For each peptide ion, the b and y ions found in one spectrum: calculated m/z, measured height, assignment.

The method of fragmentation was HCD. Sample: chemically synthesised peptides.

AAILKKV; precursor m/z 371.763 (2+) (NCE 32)
118.086	8	y1
143.081	37	b2
244.184	3	y4++
246.181	100	y2
256.166	20	b3
300.726	31	y5++
336.244	27	y6++
369.250	3	b4
374.276	59	y3
487.360	70	y4
497.345	2	b5
600.444	32	y5
625.440	1	b6
671.481	11	y6

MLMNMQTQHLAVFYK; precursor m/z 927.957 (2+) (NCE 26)
147.113	30	y1
245.132	49	b2
310.176	72	y2
376.172	17	b3
457.245	94	y3
490.215	33	b4
556.313	33	y4
621.256	21	b5
627.350	34	y5
650.304	23	b11++
683.353	20	y11++
699.838	18	b12++
740.374	38	y12++
740.434	17	y6
805.895	100	y13++
862.437	27	y14++
877.493	33	y7
1005.552	33	y8
1106.599	66	y9
1115.479	17	b9
1228.563	30	b10
1234.658	48	y10
1299.601	30	b11
1365.698	29	y11
1398.669	59	b12
1479.741	33	y12
1545.737	36	b13
1610.782	22	y13
1708.801	12	b14

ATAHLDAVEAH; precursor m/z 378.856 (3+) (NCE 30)
156.077	100	y1
173.092	10	b2
227.114	40	y2
356.156	26	y3
446.220	29	y8++
455.225	13	y4
481.738	11	y9++
526.262	14	y5
532.262	9	y10++
609.299	15	b6
641.289	19	y6
680.336	7	b7
754.373	24	y7

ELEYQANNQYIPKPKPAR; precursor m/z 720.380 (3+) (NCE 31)
175.119	6	y1
243.134	24	b2
284.682	2	y5++
343.209	17	y3
372.177	13	b3
397.256	15	y7++
453.798	5	y8++
471.304	2	y4
535.329	2	y9++
568.357	38	y5
599.359	4	y10++
656.380	11	y11++
696.452	2	y6
713.402	29	y12++
748.920	61	y13++
793.504	100	y7
812.950	26	y14++
848.378	2	b7
894.481	30	y15++
906.588	15	y8
959.003	18	y16++
1069.652	16	y9
1197.710	5	y10
1311.753	2	y11
1425.796	3	y12
1496.833	2	y13

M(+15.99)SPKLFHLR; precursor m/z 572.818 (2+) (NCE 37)
175.119	37	y1
235.075	14	b2
288.203	14	y2
343.211	1	y5++
407.258	15	y6++
425.262	25	y3
455.785	50	y7++
499.301	10	y8++
572.330	81	y4
685.414	100	y5
720.375	1	b6
813.509	31	y6
857.434	2	b7
910.562	71	y7
997.594	10	y8

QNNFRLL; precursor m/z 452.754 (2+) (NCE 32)
132.102	33	y1
243.109	8	b2
245.186	15	y2
330.664	14	b5++
387.206	46	b6++
401.287	77	y3
548.355	76	y4
662.398	100	y5
776.441	59	y6

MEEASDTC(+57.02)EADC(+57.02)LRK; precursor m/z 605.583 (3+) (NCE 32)
147.113	21	y1
261.090	81	b2
288.668	7	y4++
303.214	12	y2
390.133	18	b3
416.298	7	y3
461.170	4	b4
526.237	25	y8++
576.329	41	y4
576.760	45	y9++
634.274	30	y10++
677.790	86	y11++
691.356	32	y5
713.308	77	y12++
762.393	58	y6
777.830	100	y13++
842.351	53	y14++
891.435	45	y7
1051.466	32	y8
1152.514	25	y9
1267.541	13	y10
1354.573	14	y11
1425.610	4	y12

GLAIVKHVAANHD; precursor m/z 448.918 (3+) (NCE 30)
171.113	56	b2
242.150	27	b3
271.104	26	y2
313.648	2	y6++
355.234	3	b4
360.232	3	b7++
382.178	29	y7++
385.147	10	y3
446.225	22	y8++
454.302	2	b5
456.184	14	y4
495.759	46	y9++
527.221	44	y5
537.825	2	b11++
552.301	37	y10++
587.820	100	y11++
626.289	27	y6
719.456	5	b7
763.348	39	y7
891.443	11	y8
990.512	5	y9

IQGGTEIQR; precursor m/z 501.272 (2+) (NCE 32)
175.119	8	y1
242.150	15	b2
299.171	2	b3
303.178	4	y2
416.262	6	y3
444.730	2	y8++
545.304	4	y4
646.352	2	y5
703.373	6	y6
760.395	100	y7
888.453	11	y8